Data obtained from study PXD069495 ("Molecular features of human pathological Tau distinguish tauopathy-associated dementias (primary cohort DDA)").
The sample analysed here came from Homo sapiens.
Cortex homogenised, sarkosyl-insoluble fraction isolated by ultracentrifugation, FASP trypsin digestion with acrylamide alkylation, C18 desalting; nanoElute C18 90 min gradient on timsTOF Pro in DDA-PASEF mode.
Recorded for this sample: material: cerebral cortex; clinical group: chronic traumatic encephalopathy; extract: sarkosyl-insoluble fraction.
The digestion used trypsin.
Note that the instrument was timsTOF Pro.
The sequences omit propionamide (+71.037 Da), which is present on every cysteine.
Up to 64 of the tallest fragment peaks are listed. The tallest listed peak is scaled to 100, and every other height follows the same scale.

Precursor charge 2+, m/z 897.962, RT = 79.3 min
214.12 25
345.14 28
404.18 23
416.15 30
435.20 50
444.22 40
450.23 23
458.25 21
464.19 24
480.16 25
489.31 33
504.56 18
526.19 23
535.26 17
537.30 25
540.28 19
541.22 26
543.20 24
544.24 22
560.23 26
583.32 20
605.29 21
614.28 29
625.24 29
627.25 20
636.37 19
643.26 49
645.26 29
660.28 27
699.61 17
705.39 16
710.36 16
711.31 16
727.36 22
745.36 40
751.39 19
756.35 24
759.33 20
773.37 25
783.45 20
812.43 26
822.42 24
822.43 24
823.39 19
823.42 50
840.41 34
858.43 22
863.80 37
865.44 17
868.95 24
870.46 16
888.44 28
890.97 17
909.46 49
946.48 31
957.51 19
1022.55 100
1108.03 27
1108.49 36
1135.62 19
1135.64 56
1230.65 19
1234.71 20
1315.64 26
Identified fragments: 1022.55 is y10, 1135.64 is y11, 643.26 is b6-NH3, 909.46 is y9, 489.31 is y5, 660.28 is b6, 773.37 is b7, 543.20 is b5-H2O, 822.43 is y8, 756.35 is b7-NH3, 1234.71 is y12, 636.37 is y6, 751.39 is y7
Suggested sequence: TDNTEVLLSADFTGAIK (confidence 0.99)
Mods: none
Monoisotopic mass: 1793.9047 Da
Matched intensity: 27%
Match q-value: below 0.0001
Observed mass: 1793.909 Da
Order taken from the database: T1-E5, T13-K17